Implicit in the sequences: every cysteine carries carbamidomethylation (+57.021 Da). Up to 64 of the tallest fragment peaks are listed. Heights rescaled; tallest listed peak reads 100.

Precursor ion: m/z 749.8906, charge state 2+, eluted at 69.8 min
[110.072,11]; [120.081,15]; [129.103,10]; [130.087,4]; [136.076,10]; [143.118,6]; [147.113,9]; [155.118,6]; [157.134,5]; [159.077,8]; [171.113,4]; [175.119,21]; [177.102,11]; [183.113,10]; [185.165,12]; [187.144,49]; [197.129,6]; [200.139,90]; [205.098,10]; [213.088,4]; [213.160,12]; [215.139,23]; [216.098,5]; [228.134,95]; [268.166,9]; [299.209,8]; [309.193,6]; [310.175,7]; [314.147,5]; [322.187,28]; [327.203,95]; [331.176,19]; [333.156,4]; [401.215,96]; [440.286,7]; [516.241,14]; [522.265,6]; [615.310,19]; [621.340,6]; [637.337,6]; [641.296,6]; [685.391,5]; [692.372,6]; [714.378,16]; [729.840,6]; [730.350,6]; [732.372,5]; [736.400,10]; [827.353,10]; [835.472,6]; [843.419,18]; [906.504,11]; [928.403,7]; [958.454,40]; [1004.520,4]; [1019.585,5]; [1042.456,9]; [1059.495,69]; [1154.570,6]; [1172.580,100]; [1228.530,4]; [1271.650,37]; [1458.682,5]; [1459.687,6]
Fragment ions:
  175.119 y1+ +R
  401.215 y3+ +PE
  516.241 y4+ +D
  615.310 y5+ +V
  714.378 y6+ +V
  843.419 y7+ +E
  958.454 y8+ +D
  1059.495 y9+ +T
  1172.580 y10+ +L
  1271.650 y11+ +V
  228.134 b2+ +NL
  327.203 b3+ +V
  440.286 b4+ +L
  1154.570 y10-H2O+
  309.193 b3-H2O+
  310.175 b3-NH3+
  200.139 a2+
  299.209 a3+
  185.165 LV-CO internal
  187.144 LT-CO internal
  197.129 LT-H2O internal
  213.088 DP internal
  213.160 LV internal
  215.139 LT internal
Likeliest peptide: NLVLTDEVVDPER (0.99)
Modified residues: none
Matched intensity: 73%
Bonds covered: 10 of 12
Observed mass: 1497.767 Da

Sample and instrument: Sample organism: Methylocystis hydrogenophila. Digestion: trypsin. MS used: Q Exactive.